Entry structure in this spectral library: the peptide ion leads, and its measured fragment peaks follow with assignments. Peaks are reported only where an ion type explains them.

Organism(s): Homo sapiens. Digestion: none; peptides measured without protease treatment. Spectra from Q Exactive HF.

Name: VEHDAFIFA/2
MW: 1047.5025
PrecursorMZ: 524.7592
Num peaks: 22
84.0452 12 Imm-E-18
86.0972 531 Imm-L/I
102.0556 16 Imm-E
110.0718 49 Imm-H
120.0812 999 Imm-F
201.1237 40 a2
233.1653 55 internal FI-28
237.1236 360 y2
253.0934 28 internal HD
261.1590 28 internal FI
324.1293 11 internal HDA
366.1771 32 b3
382.1359 12 internal EHD
453.1727 34 internal EHDA
471.1999 15 internal HDAF
481.2050 35 b4
552.2419 131 b5
671.3126 84 a6
681.3015 11 b6-18
699.3107 521 b6
784.3983 44 a7
812.3948 213 b7
Chance of being right: 0.95

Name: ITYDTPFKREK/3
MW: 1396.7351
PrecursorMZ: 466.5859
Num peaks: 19
120.0810 166 Imm-F
129.1025 334 y1-18
130.0865 32 y1-17
136.0758 183 Imm-Y
147.1129 41 y1
187.1443 295 a2
215.1390 131 b2
237.1236 229 internal TY-28
265.1188 30 internal TY
279.0978 107 internal YD
380.1461 91 internal TYD
444.2577 27 y7-18^2
510.7782 43 y8^2
560.3530 24 y4
804.4722 713 y6
905.5214 463 y7
1020.5444 200 y8
1183.6108 568 y9
1284.6558 999 y10
Chance of being right: 0.99

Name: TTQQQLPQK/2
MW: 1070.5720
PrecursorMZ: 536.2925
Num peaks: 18
84.0450 135 Imm-Q-17
84.0814 203 Imm-K-17
86.0971 81 Imm-L/I
101.0714 272 Imm-Q
129.1025 353 y1-18
130.0865 362 y1-17
147.1129 386 y1
175.1078 275 a2
185.0923 127 b2-18
203.1026 204 b2
258.1451 139 y2-17
372.2241 999 y3
485.3091 130 y4
613.3665 145 y5
724.3994 164 y6-17
741.4273 317 y6
852.4581 281 y7-17
869.4819 236 y7
Chance of being right: 0.99

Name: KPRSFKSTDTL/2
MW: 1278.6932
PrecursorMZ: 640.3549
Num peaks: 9
233.1501 19 y2
744.4532 32 b6
932.5338 17 b8
1029.5505 38 b9-18
1047.5594 161 b9
1130.5975 38 b10-18
1148.6094 118 b10
1151.6105 26 y10
1279.7013 999 precursor
Chance of being right: 0.99